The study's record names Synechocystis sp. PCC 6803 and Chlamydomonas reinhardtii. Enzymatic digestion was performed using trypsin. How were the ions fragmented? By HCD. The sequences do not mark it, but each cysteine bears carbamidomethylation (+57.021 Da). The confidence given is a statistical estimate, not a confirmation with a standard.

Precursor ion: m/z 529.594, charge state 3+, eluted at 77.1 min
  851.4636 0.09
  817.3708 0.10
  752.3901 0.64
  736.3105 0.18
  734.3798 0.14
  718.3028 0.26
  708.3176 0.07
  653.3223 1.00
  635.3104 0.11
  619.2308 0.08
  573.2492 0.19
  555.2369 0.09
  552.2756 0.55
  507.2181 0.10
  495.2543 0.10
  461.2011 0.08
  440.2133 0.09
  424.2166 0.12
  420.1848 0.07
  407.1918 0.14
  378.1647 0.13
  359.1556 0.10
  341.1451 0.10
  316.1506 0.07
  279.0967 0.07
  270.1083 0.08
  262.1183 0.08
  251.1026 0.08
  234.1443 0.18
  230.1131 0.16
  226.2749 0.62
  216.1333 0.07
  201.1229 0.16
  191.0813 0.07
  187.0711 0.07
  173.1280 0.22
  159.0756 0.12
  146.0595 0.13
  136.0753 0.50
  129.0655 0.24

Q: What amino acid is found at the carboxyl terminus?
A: Lysine, symbol K.

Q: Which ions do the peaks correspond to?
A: 234.1443 = y2; 424.2166 = y3; 495.2543 = y4; 552.2756 = y5; 653.3223 = y6; 752.3901 = y7; 851.4636 = y8; 129.0655 = b2; 359.1556 = b4; 573.2492 = b6; 736.3105 = b7; 216.1333 = y2-H2O; 407.1918 = y3-NH3; 635.3104 = y6-H2O; 734.3798 = y7-H2O; 341.1451 = b4-H2O; 440.2133 = b5-H2O; 555.2369 = b6-H2O; 718.3028 = b7-H2O; 817.3708 = b8-H2O; 230.1131 = a3; 708.3176 = a7; 159.0756 = internal TG; 173.1280 = internal TV-CO; 187.0711 = internal GE; 201.1229 = internal TV; 251.1026 = internal DY-CO; 262.1183 = internal AW[Trp->Kynurenin]; 279.0967 = internal DY; 316.1506 = internal TVD; 378.1647 = internal VDY; 420.1848 = internal TGAW[Trp->Kynurenin]; 136.0753 = imm. Y

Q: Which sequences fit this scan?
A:
- AGETVDYVVTGAW[Trp->Kynurenin]SK (0.90)

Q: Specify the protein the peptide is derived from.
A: Phosphoserine aminotransferase (CHLRE_07g331550v5, A8IH03, Chlamydomonas reinhardtii), residues 135 to 149.

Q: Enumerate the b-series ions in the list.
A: b2, b4, b6 and b7.

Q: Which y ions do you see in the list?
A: y2, y3, y4, y5, y6, y7 and y8.